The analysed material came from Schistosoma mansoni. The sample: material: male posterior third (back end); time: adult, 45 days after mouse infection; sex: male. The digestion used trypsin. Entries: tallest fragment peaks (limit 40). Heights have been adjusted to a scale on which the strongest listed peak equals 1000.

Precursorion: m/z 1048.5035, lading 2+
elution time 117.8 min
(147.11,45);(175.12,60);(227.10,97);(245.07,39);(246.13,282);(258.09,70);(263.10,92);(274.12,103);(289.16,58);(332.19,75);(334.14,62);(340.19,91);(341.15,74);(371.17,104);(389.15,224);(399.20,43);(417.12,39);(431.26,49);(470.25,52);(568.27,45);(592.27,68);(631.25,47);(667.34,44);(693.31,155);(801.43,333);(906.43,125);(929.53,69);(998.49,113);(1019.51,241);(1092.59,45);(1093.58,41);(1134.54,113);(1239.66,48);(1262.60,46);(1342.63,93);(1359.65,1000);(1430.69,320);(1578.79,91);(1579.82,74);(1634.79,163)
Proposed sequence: C(+57.02)LDEPELFYKPC(+57.02)IVNAK (good, 90%)
Formula: C94H146N22O28S2
Precursor error: -9.2 ppm
Share of listed intensity explained: 31%
Bonds covered: 9 of 16
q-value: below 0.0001
Species: Schistosoma mansoni
Residues the ladder does not order: C1-L2, E4-L7, P11-I13, N15-A16
Fragment annotation: [(801.43, "y7"), (246.13, "a2"), (389.15, "b3"), (371.17, "PC(+57.02)I internal"), (274.12, "b2"), (340.19, "PEL internal"), (332.19, "y3"), (929.53, "y8"), (470.25, "PC(+57.02)IV internal"), (431.26, "y4"), (1239.66, "y10"), (1092.59, "y9"), (147.11, "y1")]
Probable co-eluting peptide: FDAQGFAPQDINVTSSENR (2+, m/z 1048.49): y1 175.12, b2 263.10, y2 289.16, b3 334.14, y5 592.27, y6 693.31, y8 906.43, y9 1019.51, y10 1134.54, y11 1262.60, y12 1359.65, y13 1430.69, y15 1634.79